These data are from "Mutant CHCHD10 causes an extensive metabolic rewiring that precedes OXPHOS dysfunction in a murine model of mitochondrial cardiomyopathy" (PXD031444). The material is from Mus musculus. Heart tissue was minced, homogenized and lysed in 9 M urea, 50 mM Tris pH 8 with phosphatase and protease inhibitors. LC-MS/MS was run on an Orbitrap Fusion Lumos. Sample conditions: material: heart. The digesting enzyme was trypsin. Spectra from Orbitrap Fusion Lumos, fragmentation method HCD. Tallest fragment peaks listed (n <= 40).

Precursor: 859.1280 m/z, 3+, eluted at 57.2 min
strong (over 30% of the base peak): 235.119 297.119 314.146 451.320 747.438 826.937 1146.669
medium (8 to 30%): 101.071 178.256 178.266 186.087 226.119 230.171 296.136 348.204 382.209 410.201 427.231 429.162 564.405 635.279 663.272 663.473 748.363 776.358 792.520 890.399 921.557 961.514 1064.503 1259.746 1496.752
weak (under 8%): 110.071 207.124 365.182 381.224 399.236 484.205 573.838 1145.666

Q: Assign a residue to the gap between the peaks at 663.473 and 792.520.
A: Measured gap 129.047 versus residue mass 129.043: a match to glutamate (E).

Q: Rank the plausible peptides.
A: QGQIINPSEDPHLPQEEVLK[TMTpro]
Certainty: 99%

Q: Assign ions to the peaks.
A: 101.071 is a1, 110.071 is imm. H, 186.087 is b2, 207.124 is internal PH-CO, 226.119 is internal PQ, 235.119 is internal PH, 296.136 is b3-H2O, 297.119 is b3-NH3, 314.146 is b3, 348.204 is internal PHL, 399.236 is a4, 410.201 is b4-NH3, 427.231 is b4, 429.162 is internal PSED, 451.320 is y1, 484.205 is internal PQEE, 564.405 is y2, 573.838 is y7 2+, 663.272 is internal PSEDPH, 663.473 is y3, 747.438 is y10 2+, 792.520 is y4, 921.557 is y5, 961.514 is y14 2+, 1064.503 is b10-H2O, 1146.669 is y7, 1259.746 is y8

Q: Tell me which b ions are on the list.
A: b2, b3 and b4.

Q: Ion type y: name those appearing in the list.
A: y1, y2, y3, y4, y5, y7, y8, y10 and y14.

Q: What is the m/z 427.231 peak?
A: The peak at m/z 427.231 is b4: the first 4 residues (QGQI), charge 1+.

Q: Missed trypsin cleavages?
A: None present.